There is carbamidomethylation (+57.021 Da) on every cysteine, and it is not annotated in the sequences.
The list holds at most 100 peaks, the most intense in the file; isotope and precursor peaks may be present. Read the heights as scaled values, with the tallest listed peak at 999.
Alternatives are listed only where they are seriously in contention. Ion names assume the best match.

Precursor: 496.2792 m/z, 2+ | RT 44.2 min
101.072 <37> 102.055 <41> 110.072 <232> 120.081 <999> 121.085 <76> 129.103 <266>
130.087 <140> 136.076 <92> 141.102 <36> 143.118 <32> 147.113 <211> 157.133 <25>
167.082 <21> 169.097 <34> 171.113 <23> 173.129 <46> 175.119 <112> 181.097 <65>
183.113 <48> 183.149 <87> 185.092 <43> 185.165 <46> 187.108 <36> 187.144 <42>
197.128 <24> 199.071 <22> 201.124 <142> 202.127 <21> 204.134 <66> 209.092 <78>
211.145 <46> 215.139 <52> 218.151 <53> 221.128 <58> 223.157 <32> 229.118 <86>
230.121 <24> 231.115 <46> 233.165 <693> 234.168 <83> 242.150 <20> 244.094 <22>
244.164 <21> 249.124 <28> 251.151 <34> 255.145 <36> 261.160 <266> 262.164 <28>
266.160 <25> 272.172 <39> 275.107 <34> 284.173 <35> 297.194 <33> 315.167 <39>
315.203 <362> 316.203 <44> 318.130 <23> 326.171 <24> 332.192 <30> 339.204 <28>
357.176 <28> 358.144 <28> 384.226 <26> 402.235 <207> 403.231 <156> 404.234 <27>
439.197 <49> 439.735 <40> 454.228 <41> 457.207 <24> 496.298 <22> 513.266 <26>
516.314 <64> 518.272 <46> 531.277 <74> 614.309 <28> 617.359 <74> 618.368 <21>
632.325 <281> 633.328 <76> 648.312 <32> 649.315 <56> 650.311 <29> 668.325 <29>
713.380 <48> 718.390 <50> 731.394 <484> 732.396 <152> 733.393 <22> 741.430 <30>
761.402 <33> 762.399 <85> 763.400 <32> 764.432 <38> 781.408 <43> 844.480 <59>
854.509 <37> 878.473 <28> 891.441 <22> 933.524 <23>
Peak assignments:
147.113 → y(1)
218.151 → y(2)
315.203 → y(3)
402.235 → y(4)
531.277 → y(5)
632.325 → y(6)
731.394 → y(7)
844.480 → y(8)
261.160 → b(2)
129.103 → y(1)-H2O
130.087 → y(1)-NH3
201.124 → y(2)-NH3
297.194 → y(3)-H2O
384.226 → y(4)-H2O
513.266 → y(5)-H2O
614.309 → y(6)-H2O
713.380 → y(7)-H2O
233.165 → a(2)
141.102 → internal PA-CO
167.082 → internal SP-H2O
169.097 → internal PA
185.092 → internal SP
318.130 → internal TES
102.055 → immonium E
120.081 → immonium F
121.085 → immonium F 13C
202.127 → y(2)-NH3 13C
234.168 → a(2) 13C
262.164 → b(2) 13C
316.203 → y(3) 13C
633.328 → y(6) 13C
732.396 → y(7) 13C
733.393 → y(7) 13C2
ID: FLVTESPAK
Match confidence: 0.99
Modified residues: none
Calculated monoisotopic mass: 990.5386 Da
Mass error: +5.3 ppm
Bonds covered: 8 of 8
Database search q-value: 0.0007
From protein: Ras association domain-containing protein 3 (RASSF3, Q86WH2)
Position in protein: 132-140
Precursor neutral mass: 990.544 Da
Residues the ladder does not order: none

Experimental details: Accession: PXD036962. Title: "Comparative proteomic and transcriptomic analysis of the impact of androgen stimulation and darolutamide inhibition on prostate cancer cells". Source organism: Homo sapiens. Digestion of the proteins employed trypsin. Tandem mass spectra were obtained on Q Exactive Plus by means of HCD fragmentation.